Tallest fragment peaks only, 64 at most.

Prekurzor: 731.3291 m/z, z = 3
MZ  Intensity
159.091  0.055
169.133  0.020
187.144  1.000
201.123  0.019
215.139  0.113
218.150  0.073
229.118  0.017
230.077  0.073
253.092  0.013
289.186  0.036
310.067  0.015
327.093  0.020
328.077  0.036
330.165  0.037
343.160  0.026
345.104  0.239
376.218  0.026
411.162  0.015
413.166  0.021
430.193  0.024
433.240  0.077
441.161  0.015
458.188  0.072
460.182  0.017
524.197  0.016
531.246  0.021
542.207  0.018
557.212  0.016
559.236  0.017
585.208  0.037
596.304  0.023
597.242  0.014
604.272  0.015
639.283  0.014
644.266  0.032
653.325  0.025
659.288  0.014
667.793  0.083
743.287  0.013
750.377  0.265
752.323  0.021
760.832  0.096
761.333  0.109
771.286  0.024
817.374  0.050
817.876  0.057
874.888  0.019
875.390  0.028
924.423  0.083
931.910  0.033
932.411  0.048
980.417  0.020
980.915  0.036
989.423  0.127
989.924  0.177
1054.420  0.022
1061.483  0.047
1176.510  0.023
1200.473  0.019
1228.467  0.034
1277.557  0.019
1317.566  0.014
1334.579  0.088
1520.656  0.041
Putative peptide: TIDNDLWGTDHC[Propionamide]PGYGSAAK
Probability: 90%
Modifications: propionamide on C12; Calculated monoisotopic mass: 2190.9640 Da; Explained intensity: 89%; From protein: Pyrophosphate--fructose 6-phosphate 1-phosphotransferase (pfp, A3DCA6); Species: Acetivibrio thermocellus; Neutral mass: 2190.965 Da; Residues the ladder does not order: T1-I2, A19-K20
Labelled peaks: 159.091 [imm. W], 187.144 [a2], 201.123 [y2-NH3], 215.139 [b2], 218.150 [y2], 229.118 [ID internal], 230.077 [DN internal], 253.092 [DH internal], 289.186 [y3], 330.165 [b3], 343.160 [IDN internal], 345.104 [DND internal], 376.218 [y4], 411.162 [GTDH internal], 433.240 [y5], 458.188 [IDND internal], 460.182 [WGTD internal], 531.246 [y10++], 542.207 [b5-NH3], 559.236 [b5], 596.304 [y6], 639.283 [y12++], 653.325 [y7], 667.793 [y13++], 750.377 [y8], 752.323 [y14-NH3++], 760.832 [y14++], 761.333 [y14++ M+1], 817.374 [y15++], 817.876 [y15++ M+1], 874.888 [y16++], 875.390 [y16++ M+1], 924.423 [y9], 931.910 [y17++], 932.411 [y17++ M+1], 980.417 [y18-H2O++], 980.915 [y18-NH3++], 989.423 [y18++], 989.924 [y18++ M+1], 1061.483 [y10], 1176.510 [y11], 1277.557 [y12], 1334.579 [y13], 1520.656 [y14]

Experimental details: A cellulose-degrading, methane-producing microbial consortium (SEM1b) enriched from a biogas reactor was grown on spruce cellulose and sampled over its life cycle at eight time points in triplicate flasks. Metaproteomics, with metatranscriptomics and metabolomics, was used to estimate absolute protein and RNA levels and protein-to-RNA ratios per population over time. The protease here was trypsin. Acquisition details: instrument Q Exactive, fragmentation HCD.